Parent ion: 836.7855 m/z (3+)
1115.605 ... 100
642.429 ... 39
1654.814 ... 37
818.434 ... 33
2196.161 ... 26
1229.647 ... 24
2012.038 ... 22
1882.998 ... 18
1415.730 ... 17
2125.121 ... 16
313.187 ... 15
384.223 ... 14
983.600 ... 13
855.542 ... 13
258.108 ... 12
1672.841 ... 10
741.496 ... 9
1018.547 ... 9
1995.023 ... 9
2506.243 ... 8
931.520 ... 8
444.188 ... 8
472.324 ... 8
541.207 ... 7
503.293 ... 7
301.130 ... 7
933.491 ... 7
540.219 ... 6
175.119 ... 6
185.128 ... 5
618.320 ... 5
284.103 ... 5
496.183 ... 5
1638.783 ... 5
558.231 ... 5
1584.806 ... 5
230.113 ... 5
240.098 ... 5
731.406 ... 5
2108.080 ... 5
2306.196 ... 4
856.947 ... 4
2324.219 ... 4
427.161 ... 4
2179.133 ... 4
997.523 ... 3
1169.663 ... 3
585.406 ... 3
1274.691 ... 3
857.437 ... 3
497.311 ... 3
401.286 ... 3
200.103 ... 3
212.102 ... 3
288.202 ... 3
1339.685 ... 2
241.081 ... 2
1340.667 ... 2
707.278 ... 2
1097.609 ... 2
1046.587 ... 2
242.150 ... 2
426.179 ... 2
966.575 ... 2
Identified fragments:
* 175.119 = y_1 +R
* 288.202 = y_2 +L
* 401.286 = y_3 +L
* 472.324 = y_4 +A
* 585.406 = y_5 +I
* 642.429 = y_6 +G
* 741.496 = y_7 +V
* 855.542 = y_8 +N
* 983.600 = y_9 +Q
* 1169.663 = y_10 +E(cam)
* 1584.806 = y_14
* 856.947 = y_15^2 +K
* 1882.998 = y_17 +GL
* 2012.038 = y_18 +E
* 2125.121 = y_19 +I
* 2196.161 = y_20 +A
* 2324.219 = y_21 +Q
* 185.128 = b_2 +AL
* 313.187 = b_3 +Q
* 384.223 = b_4 +A
* 497.311 = b_5 +I
* 1339.685 = b_13
* 966.575 = y_9-NH3
* 933.491 = y_17-NH3^2
* 1995.023 = y_18-NH3
* 997.523 = y_18-H2O^2
* 2179.133 = y_20-NH3
* 2306.196 = y_21-H2O
* 200.103 = int QA
* 242.150 = int LQ
Suggested sequence: ALQAIEGLKGDNEE(cam)QNVGIALLR
Estimated confidence: 90%
PTMs: carbamidomethylation on E14
Chemical formula: C107H182N32O37
Monoisotopic mass: 2507.3344 Da
Precursor error: +0.1 ppm
Explained intensity: 42%
Backbone bonds with an ion: 17 of 22
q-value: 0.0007
Protein's organism: Pseudomonas aeruginosa
Precursor neutral mass: 2507.335 Da
Residues the ladder does not order: A1-L2, G7-L8, G10-E13

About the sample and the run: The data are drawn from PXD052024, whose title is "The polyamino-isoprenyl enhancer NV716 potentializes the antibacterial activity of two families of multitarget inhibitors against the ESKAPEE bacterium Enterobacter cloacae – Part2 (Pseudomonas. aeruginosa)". The sample originates from Pseudomonas aeruginosa BWHPSA046. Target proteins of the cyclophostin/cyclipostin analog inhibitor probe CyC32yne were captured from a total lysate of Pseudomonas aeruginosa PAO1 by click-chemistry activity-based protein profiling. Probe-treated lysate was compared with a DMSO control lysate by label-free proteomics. The sample: strain: PAO1; material: total cell lysate; extract: streptavidin enrichment of desthiobiotin-clicked proteins. Digestion of the proteins employed trypsin. Mass spectrometer used: Q Exactive Plus. The peak lists were processed by MaxQuant, which moves fragments of known charge to their 1+ m/z.